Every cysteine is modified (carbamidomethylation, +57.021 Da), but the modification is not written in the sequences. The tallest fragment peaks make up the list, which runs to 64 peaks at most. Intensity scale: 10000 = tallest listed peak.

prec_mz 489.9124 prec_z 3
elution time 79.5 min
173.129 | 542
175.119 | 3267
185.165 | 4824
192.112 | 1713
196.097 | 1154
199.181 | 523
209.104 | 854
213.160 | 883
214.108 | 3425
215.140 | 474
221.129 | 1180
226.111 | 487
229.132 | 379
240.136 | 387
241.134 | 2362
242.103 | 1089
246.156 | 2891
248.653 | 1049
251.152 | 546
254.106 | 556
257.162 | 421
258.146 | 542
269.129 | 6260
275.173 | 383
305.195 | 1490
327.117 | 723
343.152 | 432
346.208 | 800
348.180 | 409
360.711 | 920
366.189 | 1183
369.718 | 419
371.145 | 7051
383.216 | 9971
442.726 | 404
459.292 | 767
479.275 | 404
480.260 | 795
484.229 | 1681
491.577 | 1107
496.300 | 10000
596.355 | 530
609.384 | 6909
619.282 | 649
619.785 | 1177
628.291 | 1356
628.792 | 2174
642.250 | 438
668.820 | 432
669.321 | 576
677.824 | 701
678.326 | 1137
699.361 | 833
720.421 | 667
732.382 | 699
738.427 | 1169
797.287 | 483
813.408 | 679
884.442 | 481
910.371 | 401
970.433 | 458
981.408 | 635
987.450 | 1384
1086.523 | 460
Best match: LVHMVDDKM(ox)HAR, probability 80%; LVHM(ox)VDDKMHAR, probability 20%
The fragments leave the site open.
Source protein: DNA-directed RNA polymerase subunit beta C-terminal section (rpoB2, Q8HTL7)
Position in protein: 462-473
Organism: Chlamydomonas reinhardtii
Precursor neutral mass: 1466.715 Da
What each peak is, assuming the first:
- y1, 175.119
- y2, 246.156
- y3, 383.216
- y3++, 192.112
- y10++, 628.291
- y11++, 677.824
- b2, 213.160
- b4++, 241.134
- b6++, 348.180
- y2-NH3, 229.132
- y3-NH3, 366.189
- y10-H2O++, 619.282
- y11-H2O++, 668.820
- a2, 185.165
- y11-H2O++ M+1, 669.321
- y11++ M+1, 678.326

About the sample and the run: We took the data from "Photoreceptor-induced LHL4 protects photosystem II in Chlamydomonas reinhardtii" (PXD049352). The sample derives from Chlamydomonas reinhardtii. Mildly lysed cells crosslinked with DMTMM, thylakoids purified and separated by BN-PAGE; LHL4 bands excised, re-crosslinked, in-gel digested; 180 min LC gradient, Orbitrap Exploris 480, stepped HCD, charge 3-8. Enzyme used for proteolysis: trypsin. The data come from Orbitrap Exploris 480.